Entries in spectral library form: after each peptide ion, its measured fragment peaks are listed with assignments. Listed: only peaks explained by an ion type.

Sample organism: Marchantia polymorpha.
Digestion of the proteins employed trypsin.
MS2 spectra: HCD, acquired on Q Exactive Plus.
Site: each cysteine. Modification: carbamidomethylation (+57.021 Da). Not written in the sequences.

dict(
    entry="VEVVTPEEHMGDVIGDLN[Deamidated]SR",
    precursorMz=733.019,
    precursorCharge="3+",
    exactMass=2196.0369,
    mz_values=[102.055, 171.149, 175.119, 199.144, 201.123, 229.118, 262.151, 300.191, 328.186, 356.145, 377.179, 429.237, 490.261, 493.200, 624.243, 657.809, 662.309, 722.332, 775.394, 826.373, 835.376, 874.465, 876.899, 885.901, 935.434, 984.969, 1046.509, 1049.482, 1177.551, 1314.618],
    intensity_values=[58, 140, 107, 136, 554, 999, 801, 56, 346, 48, 80, 51, 199, 39, 45, 70, 153, 48, 92, 43, 606, 68, 40, 336, 165, 183, 143, 34, 103, 51],
    ann=["immonium E", "internal VV-CO", "y1", "internal VV", "a2", "b2", "y2", "a3", "b3", "internal PEE", "y3", "internal EVVT", "y4", "internal PEEH", "internal PEEHM", "y12²⁺", "y6", "y13²⁺", "y7", "y15-H2O²⁺", "y15²⁺", "y8", "y16-H2O²⁺", "y16²⁺", "y17²⁺", "y18²⁺", "y10", "y19²⁺", "y11", "y12"]
)
Assignment confidence: high

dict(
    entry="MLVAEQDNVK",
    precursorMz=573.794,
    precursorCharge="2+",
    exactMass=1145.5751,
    mz_values=[101.072, 102.055, 104.053, 129.102, 130.086, 143.118, 147.112, 171.112, 185.165, 201.086, 213.159, 217.137, 245.131, 246.180, 329.146, 344.200, 358.135, 360.224, 451.733, 475.251, 585.299, 586.285, 603.309, 714.337, 732.351, 786.360, 803.388, 902.456, 1015.540],
    intensity_values=[30, 19, 164, 38, 30, 63, 69, 73, 67, 20, 50, 999, 627, 23, 30, 92, 19, 64, 20, 60, 18, 32, 93, 31, 190, 17, 577, 523, 77],
    ann=["immonium Q", "immonium E", "immonium M", "y1-H2O", "y1-NH3", "internal VA-CO", "y1", "internal VA", "internal LV-CO", "internal AE", "internal LV", "a2", "b2", "y2", "internal AEQ", "b3", "internal QDN", "y3", "y8²⁺", "y4", "y5-H2O", "y5-NH3", "y5", "y6-H2O", "y6", "y7-NH3", "y7", "y8", "y9"]
)
Assignment confidence: high

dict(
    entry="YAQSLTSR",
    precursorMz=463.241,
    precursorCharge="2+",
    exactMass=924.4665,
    mz_values=[101.071, 136.076, 158.092, 171.076, 173.128, 175.119, 188.102, 189.086, 198.087, 200.102, 201.122, 207.113, 216.097, 235.107, 245.125, 262.150, 337.184, 363.164, 363.200, 373.197, 454.725, 476.281, 545.307, 546.291, 563.314, 673.362, 674.345, 691.372, 744.401, 745.384, 762.409],
    intensity_values=[221, 999, 11, 14, 10, 56, 14, 11, 16, 47, 11, 574, 17, 232, 23, 92, 269, 23, 200, 15, 12, 144, 19, 11, 615, 87, 164, 637, 18, 55, 343],
    ann=["immonium Q", "immonium Y", "y1-NH3", "internal TS-H2O", "internal SL-CO", "y1", "internal QS-CO", "internal TS", "internal QS-H2O", "internal AQ", "internal SL", "a2", "internal QS", "b2", "y2-NH3", "y2", "y6-H2O²⁺", "b3", "y3", "y7-NH3²⁺", "parent-NH3²⁺", "y4", "y5-H2O", "y5-NH3", "y5", "y6-H2O", "y6-NH3", "y6", "y7-H2O", "y7-NH3", "y7"]
)
Assignment confidence: high